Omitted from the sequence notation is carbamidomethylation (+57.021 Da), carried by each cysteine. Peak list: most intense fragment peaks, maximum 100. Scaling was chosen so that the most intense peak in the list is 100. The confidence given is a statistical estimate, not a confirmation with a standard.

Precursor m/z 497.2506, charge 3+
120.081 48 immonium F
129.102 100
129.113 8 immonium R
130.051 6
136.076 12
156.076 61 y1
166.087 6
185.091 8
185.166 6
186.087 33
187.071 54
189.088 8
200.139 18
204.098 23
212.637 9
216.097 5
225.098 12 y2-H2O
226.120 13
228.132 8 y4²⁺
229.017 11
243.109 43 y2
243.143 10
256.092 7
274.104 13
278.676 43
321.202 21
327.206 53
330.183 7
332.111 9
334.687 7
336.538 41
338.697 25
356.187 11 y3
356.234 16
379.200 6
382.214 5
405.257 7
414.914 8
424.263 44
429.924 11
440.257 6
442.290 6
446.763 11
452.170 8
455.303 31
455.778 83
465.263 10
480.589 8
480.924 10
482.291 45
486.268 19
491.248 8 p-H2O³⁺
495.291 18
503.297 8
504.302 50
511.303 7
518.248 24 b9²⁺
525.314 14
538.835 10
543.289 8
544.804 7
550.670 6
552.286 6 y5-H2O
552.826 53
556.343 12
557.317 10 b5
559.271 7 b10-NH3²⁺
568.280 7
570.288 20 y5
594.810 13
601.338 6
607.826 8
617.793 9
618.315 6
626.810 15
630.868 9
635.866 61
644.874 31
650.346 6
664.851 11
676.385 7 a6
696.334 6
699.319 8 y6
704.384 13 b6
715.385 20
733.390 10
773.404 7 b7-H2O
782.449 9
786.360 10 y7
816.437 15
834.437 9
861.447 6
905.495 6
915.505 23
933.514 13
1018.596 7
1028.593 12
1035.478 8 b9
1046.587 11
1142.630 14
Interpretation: KRQGSFSEDVISH [0.99]
Modifications: none; Calculated mass: 1488.7321 Da; Mass error: -1.4 ppm; Explained intensity: 18%; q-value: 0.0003; Source protein: Microtubule-actin cross-linking factor 1, isoforms 1/2/3/4/5 (MACF1, Q9UPN3); Protein positions: 3923-3935; Protein's organism: Homo sapiens; Observed mass: 1488.730 Da

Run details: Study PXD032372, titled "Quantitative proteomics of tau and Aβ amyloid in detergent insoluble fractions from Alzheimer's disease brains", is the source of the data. Sample source (organism): Homo sapiens. Conditions of this sample: material: frontal cortex; clinical group: Alzheimer's disease. The enzyme used for digestion was Lys-N. Note that the data were acquired on Orbitrap Eclipse with HCD fragmentation.